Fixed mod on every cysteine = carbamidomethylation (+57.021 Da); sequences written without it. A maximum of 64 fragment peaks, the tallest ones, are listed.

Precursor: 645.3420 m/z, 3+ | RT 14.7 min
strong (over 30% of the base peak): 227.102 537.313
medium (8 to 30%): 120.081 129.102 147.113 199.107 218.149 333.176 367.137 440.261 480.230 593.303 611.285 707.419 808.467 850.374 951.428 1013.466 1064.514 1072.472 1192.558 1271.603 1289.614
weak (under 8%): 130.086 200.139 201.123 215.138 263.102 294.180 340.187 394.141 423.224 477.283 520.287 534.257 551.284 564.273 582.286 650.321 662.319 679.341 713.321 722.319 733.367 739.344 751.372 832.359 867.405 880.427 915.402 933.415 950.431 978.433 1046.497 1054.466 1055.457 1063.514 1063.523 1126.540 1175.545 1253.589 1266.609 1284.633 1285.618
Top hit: DNHLLGTFDLTGIPPAPR (0.99)
Calculated mass: 1933.0058 Da
Precursor error: -0.8 ppm
Explained intensity: 35%
Backbone bonds with an ion: 9 of 17
Precursor neutral mass: 1933.004 Da
Peak assignments: 120.081 -> imm(F), 367.137 -> b3, 440.261 -> y4, 520.287 -> y5-NH3, 537.313 -> y5, 593.303 -> b5, 650.321 -> b6, 707.419 -> y7, 733.367 -> b7-H2O, 751.372 -> b7, 808.467 -> y8, 880.427 -> b8-H2O, 1013.466 -> b9, 1266.609 -> b12-H2O

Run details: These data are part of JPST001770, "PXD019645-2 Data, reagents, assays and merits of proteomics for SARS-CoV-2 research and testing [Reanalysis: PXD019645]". Protease for the digest: trypsin. Tandem mass spectra were obtained on Orbitrap Fusion Lumos.